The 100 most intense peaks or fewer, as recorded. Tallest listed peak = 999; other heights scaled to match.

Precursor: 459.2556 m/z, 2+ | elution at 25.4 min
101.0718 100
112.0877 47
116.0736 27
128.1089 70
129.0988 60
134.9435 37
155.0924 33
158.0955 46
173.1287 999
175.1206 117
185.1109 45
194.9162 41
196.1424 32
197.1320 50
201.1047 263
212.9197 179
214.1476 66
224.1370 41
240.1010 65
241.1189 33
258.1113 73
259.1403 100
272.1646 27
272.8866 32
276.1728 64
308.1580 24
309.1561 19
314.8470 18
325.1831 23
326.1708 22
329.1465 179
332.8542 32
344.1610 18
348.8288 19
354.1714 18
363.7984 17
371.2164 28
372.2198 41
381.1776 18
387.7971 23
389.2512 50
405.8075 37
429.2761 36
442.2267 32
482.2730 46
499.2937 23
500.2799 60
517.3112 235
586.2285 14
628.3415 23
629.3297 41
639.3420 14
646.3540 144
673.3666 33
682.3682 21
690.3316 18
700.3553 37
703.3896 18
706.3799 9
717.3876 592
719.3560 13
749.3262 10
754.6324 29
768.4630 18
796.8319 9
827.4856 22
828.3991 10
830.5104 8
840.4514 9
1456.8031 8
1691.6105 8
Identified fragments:
ion	m/z
y1 +R	175.1206
y2 +T	276.1728
y3 +I	389.2512
y4 +Q	517.3112
y5 +E	646.3540
y6 +A	717.3876
b3 +SIA	272.1646
y1-NH3	158.0955
y2-NH3	259.1403
y3-NH3	372.2198
y4-H2O	499.2937
y4-NH3	500.2799
y5-H2O	628.3415
y5-NH3	629.3297
y6-NH3	700.3553
a2	173.1287
internal EQ-H2O	240.1010
internal EQ	258.1113
internal AEQ	329.1465
imm. Q	101.0718
imm. R-NH3	112.0877
Best candidate: SIAEQITR [near certain]
PTMs: none
Theoretical neutral mass: 916.4978 Da
Cleavages seen: 6 of 7
Source protein: Elongation factor Ts (tsf, Q8NP02)
Location: 207-214
Taxon: Corynebacterium glutamicum
Neutral mass: 916.497 Da
Residues the ladder does not order: S1-I2

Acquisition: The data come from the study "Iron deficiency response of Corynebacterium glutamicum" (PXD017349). The sample under study is from Corynebacterium glutamicum ATCC 13032. Cells disrupted by bead beating; soluble proteins digested in solution with trypsin; ultrafiltered through a 10 kDa filter; nanoLC-MS/MS shotgun (DDA) and SWATH-MS on a TripleTOF 6600. The sample: strain: ATCC 13032; genotype: wild type; material: cells; medium: glucose minimal medium; time: late exponential phase; treatment: regular iron; dose: 36 µM iron. The digesting enzyme was trypsin. Instrument = TripleTOF 6600.